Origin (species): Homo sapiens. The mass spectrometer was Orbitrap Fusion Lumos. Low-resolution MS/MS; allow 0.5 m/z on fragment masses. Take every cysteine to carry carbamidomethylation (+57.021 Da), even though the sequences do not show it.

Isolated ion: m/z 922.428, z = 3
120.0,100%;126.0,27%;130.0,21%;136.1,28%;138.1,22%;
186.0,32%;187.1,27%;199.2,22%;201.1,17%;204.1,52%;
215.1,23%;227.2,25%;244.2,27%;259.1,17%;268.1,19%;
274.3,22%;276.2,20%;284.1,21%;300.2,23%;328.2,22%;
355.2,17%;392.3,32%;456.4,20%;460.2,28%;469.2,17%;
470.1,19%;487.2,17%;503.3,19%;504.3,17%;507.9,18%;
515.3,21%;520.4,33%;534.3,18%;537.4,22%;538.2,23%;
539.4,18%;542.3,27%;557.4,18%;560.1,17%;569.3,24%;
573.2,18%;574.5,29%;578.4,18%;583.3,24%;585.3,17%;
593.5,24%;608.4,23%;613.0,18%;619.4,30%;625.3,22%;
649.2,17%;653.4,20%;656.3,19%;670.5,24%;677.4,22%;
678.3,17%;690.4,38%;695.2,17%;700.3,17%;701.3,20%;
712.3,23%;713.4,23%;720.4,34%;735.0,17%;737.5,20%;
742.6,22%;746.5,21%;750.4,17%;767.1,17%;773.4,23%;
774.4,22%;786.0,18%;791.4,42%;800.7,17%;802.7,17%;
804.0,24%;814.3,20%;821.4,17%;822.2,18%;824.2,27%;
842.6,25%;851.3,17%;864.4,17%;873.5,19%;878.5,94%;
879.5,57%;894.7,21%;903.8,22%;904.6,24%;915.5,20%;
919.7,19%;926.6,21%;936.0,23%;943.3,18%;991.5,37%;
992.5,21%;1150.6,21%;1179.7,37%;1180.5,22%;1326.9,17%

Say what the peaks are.
204.1: y(2)
392.3: y(4)
520.4: y(5)
619.4: y(6)
690.4: y(7)
791.4: y(8)
878.5: y(9)
991.5: y(10)
1179.7: y(12)
851.3: y(17)++
244.2: b(2)
487.2: b(4)
720.4: b(14)++
503.3: y(5)-NH3
773.4: y(8)-H2O
470.1: b(4)-NH3
469.2: b(4)-H2O or b(8)++
120.0: imm. F
992.5: y(10) M+1
1180.5: y(12) M+1

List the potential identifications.
ENENSS(ph)PVAGAFGVFSTISTAVQSTGK, probability 90%; or ENENS(ph)SPVAGAFGVFSTISTAVQSTGK, probability 5%

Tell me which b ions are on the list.
b2, b4 and b14.

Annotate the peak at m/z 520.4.
m/z 520.4: y(5), the last 5 residues (QSTGK), charge 1+.